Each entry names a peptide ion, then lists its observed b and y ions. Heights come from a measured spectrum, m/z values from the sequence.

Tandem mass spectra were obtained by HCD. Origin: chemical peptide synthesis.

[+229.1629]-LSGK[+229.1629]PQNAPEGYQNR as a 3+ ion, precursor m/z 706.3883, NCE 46
1273.5920 (460)[y11]  1183.7200 (50)[b7]  1176.5392 (80)[y10]  1048.4806 (180)[y9]  934.4377 (290)[y8]
863.4006 (690)[y7]  844.5657 (100)[b4]  769.4406 (60)[b11++]  766.3478 (150)[y6]  740.9298 (90)[b10++]
637.3052 (1000)[y5]  627.8821 (310)[b8++]  592.3636 (740)[b7++]  580.2838 (120)[y4]  535.3422 (300)[b6++]
487.3078 (370)[b3]  471.3128 (50)[b5++]  430.2863 (420)[b2]  422.7865 (590)[b4++]  417.2205 (140)[y3]
343.2543 (700)[b1]  289.1619 (190)[y2]  175.1190 (960)[y1]

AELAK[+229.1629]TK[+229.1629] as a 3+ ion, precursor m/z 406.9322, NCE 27
574.3762 (50)[y6++]  509.8549 (1000)[y5++]  477.3234 (320)[y2]  453.3128 (890)[y4++]  417.7943 (490)[y3++]
376.2757 (120)[y1]  314.1711 (80)[b3]  201.0870 (370)[b2]

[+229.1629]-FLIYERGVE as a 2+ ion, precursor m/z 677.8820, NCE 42
978.5255 (280)[y8]  895.5127 (250)[b5]  865.4414 (230)[y7]  766.4701 (400)[b4]  752.3574 (180)[y6]
603.4067 (1000)[b3]  589.2940 (80)[y5]  554.8213 (150)[b7++]  526.3105 (210)[b6++]  490.3227 (970)[b2]
460.2514 (390)[y4]  377.2386 (830)[b1]  247.1288 (50)[y2]  148.0604 (210)[y1]

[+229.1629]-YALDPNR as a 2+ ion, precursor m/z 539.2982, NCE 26
692.3817 (470)[b4]  577.3547 (10)[b3]  464.2707 (10)[b2]  393.2336 (20)[b1]  386.2146 (1000)[y3]
175.1190 (40)[y1]

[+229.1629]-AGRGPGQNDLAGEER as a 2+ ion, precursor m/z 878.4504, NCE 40
1452.7393 (140)[b13]  1242.5709 (360)[y12]  1185.5494 (160)[y11]  1082.5541 (760)[b9]  967.5271 (110)[b8]
791.3946 (100)[b14++]  789.3737 (90)[y7]  726.8733 (80)[b13++]  674.3468 (1000)[y6]  662.3520 (120)[b12++]
633.8412 (130)[b11++]  598.3227 (130)[b10++]  571.3514 (100)[b4]  561.2627 (160)[y5]  541.7806 (960)[b9++]
514.3299 (280)[b3]  490.2256 (150)[y4]  484.2672 (90)[b8++]  358.2288 (80)[b2]  304.1616 (850)[y2]
301.2073 (170)[b1]  175.1190 (1000)[y1]

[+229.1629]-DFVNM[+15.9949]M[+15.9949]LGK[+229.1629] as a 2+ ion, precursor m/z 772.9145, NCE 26
1200.6318 (160)[y8]  1169.5532 (60)[b8]  1112.5317 (90)[b7]  1053.5634 (100)[y7]  999.4477 (90)[b6]
954.4950 (230)[y6]  852.4123 (150)[b5]  840.4521 (110)[y5]  705.3769 (720)[b4]  693.4167 (180)[y4]
600.8195 (30)[y8++]  591.3340 (870)[b3]  546.3813 (350)[y3]  492.2656 (590)[b2]  477.7511 (30)[y6++]
433.2972 (750)[y2]  376.2757 (370)[y1]  345.1971 (1000)[b1]

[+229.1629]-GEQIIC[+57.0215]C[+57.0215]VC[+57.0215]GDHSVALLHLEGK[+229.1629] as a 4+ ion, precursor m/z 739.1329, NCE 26
1189.5907 (88)[b8]  1092.5317 (140)[y17++]  1071.5208 (474)[b17++]  1014.9788 (333)[b16++]  1012.5164 (105)[y16++]
958.4368 (158)[b15++]  932.5010 (175)[y15++]  930.4916 (123)[b6]  882.9669 (562)[y14++]  841.0781 (351)[b20+++]
829.8680 (158)[b12++]  812.4828 (88)[y5]  802.9515 (368)[y13++]  798.0640 (544)[b19+++]  770.4610 (509)[b5]
766.3849 (140)[y18+++]  760.3693 (807)[b18+++]  728.6902 (175)[y17+++]  716.9273 (351)[y11++]  675.4238 (790)[y4]
657.3769 (474)[b4]  648.3979 (158)[y10++]  622.0031 (105)[y15+++]  588.9803 (298)[y14+++]  562.3398 (1000)[y3]
544.2928 (140)[b3]  478.2873 (175)[y11+++]  463.2870 (140)[y6++]  433.2972 (491)[y2]  406.7450 (597)[y5++]
376.2757 (246)[y1]

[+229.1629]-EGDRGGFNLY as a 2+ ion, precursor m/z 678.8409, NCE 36
1062.5166 (268)[b8]  998.4690 (381)[y9]  948.4736 (72)[b7]  826.4206 (495)[y7]  801.4053 (62)[b6]
687.3623 (41)[b4]  588.3040 (217)[b9++]  531.7619 (1000)[b8++]  531.2612 (608)[b3]  474.7405 (103)[b7++]
416.2343 (52)[b2]  401.2063 (62)[b6++]  372.6955 (21)[b5++]  359.2128 (217)[b1]  295.1652 (134)[y2]
182.0812 (186)[y1]

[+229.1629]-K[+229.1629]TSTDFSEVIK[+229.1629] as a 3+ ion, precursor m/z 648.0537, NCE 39
1355.7256 (10)[y10]  1354.7255 (10)[b8]  1066.5981 (10)[y7]  991.5825 (50)[b5]  951.5712 (60)[y6]
804.5028 (70)[y5]  783.9426 (10)[b10++]  727.4006 (80)[b9++]  717.4708 (60)[y4]  688.4758 (10)[b2]
678.3665 (180)[y10++]  677.8664 (300)[b8++]  613.3451 (170)[b7++]  588.4282 (150)[y3]  587.4281 (50)[b1]
569.8290 (120)[b6++]  496.2949 (1000)[b5++]  489.3598 (340)[y2]  438.7814 (50)[b4++]  388.2575 (70)[b3++]
376.2757 (430)[y1]  344.7415 (40)[b2++]  294.2177 (40)[b1++]

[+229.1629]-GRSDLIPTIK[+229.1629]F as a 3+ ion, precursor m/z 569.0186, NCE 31
1182.7043 (20)[b9]  1069.6204 (30)[b8]  1060.6968 (150)[y7]  947.6127 (40)[y6]  871.5199 (290)[b6]
834.5287 (880)[y5]  758.4358 (140)[b5]  737.4759 (220)[y4]  645.3517 (80)[b4]  636.4282 (160)[y3]
591.8558 (40)[b9++]  535.3138 (60)[b8++]  523.3442 (270)[y2]  484.7899 (30)[b7++]  436.2636 (550)[b6++]
417.7680 (210)[y5++]  379.7216 (340)[b5++]  323.1795 (1000)[b4++]  287.1917 (60)[b1]  265.6660 (20)[b3++]
222.1500 (20)[b2++]  166.0863 (20)[y1]

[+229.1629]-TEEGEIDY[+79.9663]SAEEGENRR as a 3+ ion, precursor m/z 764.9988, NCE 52
1003.4781 (180)[b7]  888.4512 (40)[b6]  775.3671 (700)[b5]  760.3696 (10)[y6]  646.3245 (660)[b4]
631.3270 (20)[y5]  589.3031 (620)[b3]  524.2443 (20)[y9++]  480.7283 (20)[y8++]  460.2605 (700)[b2]
445.2630 (30)[y3]  380.6884 (60)[y6++]  331.2179 (490)[b1]  316.1672 (120)[y5++]  287.6564 (10)[y4++]
223.1351 (140)[y3++]  175.1190 (1000)[y1]  166.1137 (20)[y2++]

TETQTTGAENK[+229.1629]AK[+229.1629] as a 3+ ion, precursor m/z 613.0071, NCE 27
803.9619 (550)[y11++]  753.4380 (270)[y10++]  689.4088 (1000)[y9++]  662.2991 (40)[b6]  638.8849 (790)[y8++]
588.3611 (750)[y7++]  561.2515 (70)[b5]  559.8503 (140)[y6++]  524.3318 (160)[y5++]  460.2038 (50)[b4]
459.8105 (120)[y4++]  447.3128 (70)[y2]  402.7890 (40)[y3++]  376.2757 (40)[y1]  332.1452 (110)[b3]
231.0975 (290)[b2]

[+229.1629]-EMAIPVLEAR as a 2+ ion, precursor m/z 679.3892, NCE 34
1183.6594 (60)[b9]  1112.6223 (200)[b8]  999.5656 (270)[y9]  983.5797 (100)[b7]  870.4957 (260)[b6]
868.5251 (160)[y8]  797.4880 (100)[y7]  771.4272 (30)[b5]  684.4039 (410)[y6]  674.3745 (1000)[b4]
587.3511 (10)[y5]  561.2904 (480)[b3]  490.2533 (160)[b2]  488.2827 (30)[y4]  375.1987 (20)[y3]
359.2128 (250)[b1]  246.1561 (680)[y2]  175.1190 (240)[y1]

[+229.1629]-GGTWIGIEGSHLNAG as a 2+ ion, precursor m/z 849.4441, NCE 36
1187.6259 (770)[b10]  1100.5938 (320)[b9]  1043.5723 (410)[b8]  914.5297 (420)[b7]  811.9280 (90)[b14++]
801.4457 (1000)[b6]  776.4095 (230)[b13++]  744.4242 (600)[b5]  719.3880 (120)[b12++]  662.8460 (520)[b11++]
631.3401 (580)[b4]  511.2623 (90)[y5]  445.2608 (200)[b3]  344.2131 (60)[b2]